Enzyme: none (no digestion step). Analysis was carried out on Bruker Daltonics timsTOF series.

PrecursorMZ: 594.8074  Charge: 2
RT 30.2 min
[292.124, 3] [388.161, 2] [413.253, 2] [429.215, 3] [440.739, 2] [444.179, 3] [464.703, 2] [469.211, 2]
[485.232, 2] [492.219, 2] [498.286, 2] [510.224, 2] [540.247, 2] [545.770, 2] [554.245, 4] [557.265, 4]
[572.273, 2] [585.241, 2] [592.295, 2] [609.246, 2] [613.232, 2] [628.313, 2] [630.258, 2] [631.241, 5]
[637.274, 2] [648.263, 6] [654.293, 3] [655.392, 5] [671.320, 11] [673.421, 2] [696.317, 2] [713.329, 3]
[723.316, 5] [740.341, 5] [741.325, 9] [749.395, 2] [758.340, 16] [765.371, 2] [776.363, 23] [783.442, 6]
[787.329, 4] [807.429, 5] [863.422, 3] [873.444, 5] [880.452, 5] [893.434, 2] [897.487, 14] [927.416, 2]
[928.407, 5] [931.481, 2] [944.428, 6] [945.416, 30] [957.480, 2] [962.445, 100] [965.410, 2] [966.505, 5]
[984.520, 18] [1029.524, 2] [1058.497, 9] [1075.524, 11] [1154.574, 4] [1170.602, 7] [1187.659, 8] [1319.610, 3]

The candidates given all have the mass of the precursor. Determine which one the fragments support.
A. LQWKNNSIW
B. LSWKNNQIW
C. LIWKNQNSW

C (LIWKNQNSW). Compare the matched b and y ions: 2 for A, 2 for B and 10 for C.

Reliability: 0.99
Identified fragments: 292.124 is y2 | 388.161 is y3-H2O | 413.253 is b3 | 429.215 is internal WKN | 440.739 is b7-NH3++ | 444.179 is internal NQNS | 630.258 is y5-H2O | 631.241 is y5-NH3 | 648.263 is y5 | 655.392 is b5 | 758.340 is y6-H2O | 776.363 is y6 | 783.442 is b6 | 880.452 is b7-NH3 | 897.487 is b7 | 944.428 is y7-H2O | 945.416 is y7-NH3 | 962.445 is y7 | 966.505 is b8-H2O | 984.520 is b8 | 1058.497 is y8-NH3 | 1075.524 is y8